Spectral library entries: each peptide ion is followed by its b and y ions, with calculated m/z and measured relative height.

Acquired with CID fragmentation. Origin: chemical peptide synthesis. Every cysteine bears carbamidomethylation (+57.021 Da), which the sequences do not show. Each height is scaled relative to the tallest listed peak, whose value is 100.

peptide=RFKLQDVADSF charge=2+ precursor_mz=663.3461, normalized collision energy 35
253.118 [6] [y2]
304.177 [7] [b2]
368.145 [3] [y3]
394.724 [3] [b6++]
432.272 [6] [b3]
439.182 [3] [y4]
444.259 [3] [b7++]
479.777 [9] [b8++]
537.291 [92] [b9++]
538.251 [5] [y5]
545.356 [9] [b4]
580.807 [100] [b10++]
673.414 [11] [b5]
781.336 [2] [y7]
788.441 [20] [b6]
887.510 [22] [b7]
894.420 [1] [y8]
958.547 [10] [b8]
1022.515 [5] [y9]
1073.574 [7] [b9]
1160.606 [4] [b10]

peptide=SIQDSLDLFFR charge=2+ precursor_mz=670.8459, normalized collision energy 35
201.123 [3] [b2]
322.187 [22] [y2]
329.182 [5] [b3]
444.209 [5] [b4]
469.256 [32] [y3]
531.241 [7] [b5]
570.788 [100] [y9++]
582.340 [12] [y4]
627.330 [4] [y10++]
644.325 [8] [b6]
697.367 [31] [y5]
759.352 [7] [b7]
810.451 [16] [y6]
872.436 [11] [b8]
897.483 [13] [y7]
1012.510 [27] [y8]
1019.504 [9] [b9]
1140.568 [16] [y9]
1166.573 [3] [b10]

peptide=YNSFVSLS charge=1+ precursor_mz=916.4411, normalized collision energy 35
365.146 [1] [b3]
405.234 [2] [y4]
512.214 [4] [b4]
552.303 [2] [y5]
611.282 [14] [b5]
639.335 [3] [y6]
698.314 [14] [b6]
811.398 [100] [b7]

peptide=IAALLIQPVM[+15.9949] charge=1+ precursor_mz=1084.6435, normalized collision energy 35
362.174 [9] [y3]
369.250 [10] [b4]
482.334 [29] [b5]
490.233 [28] [y4]
595.418 [28] [b6]
603.317 [8] [y5]
716.401 [5] [y6]
723.476 [100] [b7]
820.529 [4] [b8]
829.485 [5] [y7]
900.522 [4] [y8]
919.598 [19] [b9]

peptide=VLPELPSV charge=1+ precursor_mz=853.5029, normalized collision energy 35
302.171 [10] [y3]
415.255 [5] [y4]
439.255 [14] [b4]
552.339 [91] [b5]
641.350 [100] [y6]
649.392 [5] [b6]
736.424 [15] [b7]
754.435 [2] [y7]

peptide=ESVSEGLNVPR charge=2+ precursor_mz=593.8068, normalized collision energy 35
175.119 [4] [y1]
217.082 [5] [b2]
272.172 [100] [y2]
316.150 [4] [b3]
371.240 [30] [y3]
392.719 [1] [y7++]
403.182 [3] [b4]
436.235 [10] [y8++]
485.283 [53] [y4]
529.285 [3] [y10++]
532.225 [7] [b5]
598.367 [6] [y5]
655.389 [94] [y6]
702.330 [4] [b7]
784.431 [22] [y7]
816.373 [5] [b8]
871.463 [37] [y8]
915.442 [25] [b9]
970.532 [5] [y9]

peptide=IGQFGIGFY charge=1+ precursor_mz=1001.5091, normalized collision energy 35
329.150 [1] [y2]
386.171 [4] [y3]
446.240 [3] [b4]
499.255 [2] [y4]
503.261 [16] [b5]
556.277 [10] [y5]
616.345 [56] [b6]
673.367 [14] [b7]
703.345 [27] [y6]
820.435 [100] [b8]
831.404 [17] [y7]
888.425 [13] [y8]

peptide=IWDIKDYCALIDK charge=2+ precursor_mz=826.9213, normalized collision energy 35
262.140 [14] [y2]
300.171 [12] [b2]
375.224 [14] [y3]
386.205 [4] [b6++]
415.198 [74] [b3]
441.723 [7] [y7++]
488.308 [16] [y4]
499.237 [11] [y8++]
528.282 [12] [b4]
547.752 [4] [b8++]
559.345 [18] [y5]
563.284 [9] [y9++]
583.271 [9] [b9++]
619.826 [25] [y10++]
639.813 [18] [b10++]
656.377 [11] [b5]
677.340 [46] [y11++]
696.355 [11] [b11++]
719.376 [30] [y6]
753.869 [16] [b12++]
770.379 [74] [y12++]
771.404 [32] [b6]
882.439 [42] [y7]
934.467 [7] [b7]
997.466 [100] [y8]
1094.498 [9] [b8]
1125.561 [74] [y9]
1165.535 [12] [b9]
1238.645 [25] [y10]
1278.619 [18] [b10]
1353.672 [37] [y11]
1391.703 [19] [b11]
1506.730 [18] [b12]

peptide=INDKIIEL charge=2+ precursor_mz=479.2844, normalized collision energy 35
228.134 [19] [b2]
261.145 [25] [y2]
343.161 [8] [b3]
349.216 [2] [b6++]
374.229 [11] [y3]
413.737 [57] [b7++]
422.742 [12] [y7++]
471.256 [28] [b4]
487.313 [2] [y4]
584.340 [19] [b5]
615.408 [9] [y5]
697.424 [100] [b6]
730.435 [58] [y6]
826.467 [99] [b7]
844.477 [28] [y7]

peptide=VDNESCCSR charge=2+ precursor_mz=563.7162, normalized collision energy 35
175.119 [4] [y1]
215.103 [14] [b2]
262.151 [8] [y2]
329.146 [8] [b3]
399.647 [2] [y6++]
422.182 [20] [y3]
456.669 [51] [y7++]
458.188 [34] [b4]
514.182 [19] [y8++]
545.220 [43] [b5]
582.212 [36] [y4]
669.244 [100] [y5]
705.251 [6] [b6]
798.287 [23] [y6]
865.281 [4] [b7]
912.330 [33] [y7]
952.314 [4] [b8]
1027.357 [8] [y8]

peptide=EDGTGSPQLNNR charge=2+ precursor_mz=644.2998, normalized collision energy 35
289.162 [5] [y2]
371.204 [6] [y6++]
403.146 [17] [b4]
414.720 [3] [y7++]
443.230 [2] [y8++]
460.167 [3] [b5]
493.754 [3] [y9++]
516.289 [15] [y4]
522.265 [17] [y10++]
547.199 [10] [b6]
579.779 [3] [y11++]
741.400 [100] [y6]
772.311 [3] [b8]
828.432 [14] [y7]
885.395 [28] [b9]
986.501 [2] [y9]
999.438 [3] [b10]
1043.523 [2] [y10]
1113.481 [3] [b11]

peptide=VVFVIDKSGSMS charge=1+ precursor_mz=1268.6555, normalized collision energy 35
445.281 [23] [b4]
558.365 [29] [b5]
596.271 [36] [y6]
673.392 [26] [b6]
711.298 [40] [y7]
801.487 [17] [b7]
824.382 [24] [y8]
888.519 [82] [b8]
923.450 [14] [y9]
945.540 [24] [b9]
1032.572 [34] [b10]
1070.519 [33] [y10]
1163.613 [100] [b11]
1169.587 [2] [y11]

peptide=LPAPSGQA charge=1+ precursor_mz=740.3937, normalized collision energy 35
275.135 [2] [y3]
362.167 [2] [y4]
459.220 [100] [y5]
466.266 [4] [b5]
523.287 [6] [b6]
530.257 [26] [y6]
627.310 [19] [y7]
651.346 [26] [b7]

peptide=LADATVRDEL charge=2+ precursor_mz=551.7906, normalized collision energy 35
185.128 [17] [b2]
261.145 [3] [y2]
300.155 [22] [b3]
371.193 [17] [b4]
376.171 [6] [y3]
421.722 [6] [b8++]
459.730 [8] [y8++]
472.240 [33] [b5]
486.243 [100] [b9++]
495.249 [8] [y9++]
532.273 [33] [y4]
571.309 [8] [b6]
631.341 [47] [y5]
727.410 [22] [b7]
732.389 [64] [y6]
803.426 [25] [y7]
842.437 [11] [b8]
918.453 [81] [y8]
971.479 [25] [b9]
989.490 [11] [y9]